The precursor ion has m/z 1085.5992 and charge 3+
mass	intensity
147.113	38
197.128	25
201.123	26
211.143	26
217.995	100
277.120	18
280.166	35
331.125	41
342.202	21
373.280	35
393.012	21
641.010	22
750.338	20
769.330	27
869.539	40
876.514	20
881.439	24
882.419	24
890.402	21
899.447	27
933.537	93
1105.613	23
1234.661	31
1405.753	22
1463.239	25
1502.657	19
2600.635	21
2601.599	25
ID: SENVQDLLLLDVTPLSLGIETAGGVM(+15.99)TVLIK, 90%
Mods: oxidation on M26 | Precursor mass error: +0.8 ppm | Bond coverage: 8 of 30 | Precursor neutral mass: 3253.776 Da | Stretches of unproven order: S1-N3, V4-L8, L9-I19, T21-A22, G24-V28
Peak annotations:
y(1): 147.11
internal VT: 201.12
internal PL: 211.14
b(3): 331.13
internal DLL: 342.20
y(3): 373.28
b(7)-NH3: 769.33
y(9)-CH4SO: 869.54
y(8): 876.51
b(8)-H2O: 881.44
b(8)-NH3: 882.42
b(8): 899.45
y(9): 933.54
y(11): 1105.61
y(12): 1234.66

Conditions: The sample was sourced from Homo sapiens. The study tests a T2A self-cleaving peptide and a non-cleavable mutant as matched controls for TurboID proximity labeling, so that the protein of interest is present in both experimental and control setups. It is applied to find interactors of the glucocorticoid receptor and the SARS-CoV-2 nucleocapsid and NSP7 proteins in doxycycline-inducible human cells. Sample conditions: material: cells; extract: streptavidin pull-down of biotinylated proteins. Enzyme used for proteolysis: trypsin. The peptides were measured on Q Exactive HF. Processing: isotope clusters collapsed and converted to charge 1; other peaks left as measured.